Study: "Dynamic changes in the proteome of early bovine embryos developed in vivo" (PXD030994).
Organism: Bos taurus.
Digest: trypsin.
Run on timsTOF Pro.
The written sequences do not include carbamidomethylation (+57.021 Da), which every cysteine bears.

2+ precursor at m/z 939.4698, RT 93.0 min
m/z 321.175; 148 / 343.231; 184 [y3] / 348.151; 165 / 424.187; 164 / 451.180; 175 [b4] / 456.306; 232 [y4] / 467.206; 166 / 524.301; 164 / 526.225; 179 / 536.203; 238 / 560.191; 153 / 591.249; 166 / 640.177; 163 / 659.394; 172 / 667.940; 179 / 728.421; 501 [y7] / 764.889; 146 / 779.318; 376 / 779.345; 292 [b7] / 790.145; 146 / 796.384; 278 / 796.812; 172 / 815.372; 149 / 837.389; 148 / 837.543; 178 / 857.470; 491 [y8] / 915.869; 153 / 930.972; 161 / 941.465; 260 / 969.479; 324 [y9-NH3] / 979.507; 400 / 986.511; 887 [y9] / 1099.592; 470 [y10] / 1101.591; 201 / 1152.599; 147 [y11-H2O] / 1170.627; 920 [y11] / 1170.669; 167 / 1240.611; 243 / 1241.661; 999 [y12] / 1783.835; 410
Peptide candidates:
* TSDFWAALEEASNLPVK [90%]
Chemical formula: C85H128N20O28 | Calculated mass: 1876.9207 Da | Error: +2.3 ppm | Cleavages seen: 9 of 16 | Observed mass: 1876.925 Da | Residues the ladder does not order: T1-F4, A11-N13, P15-K17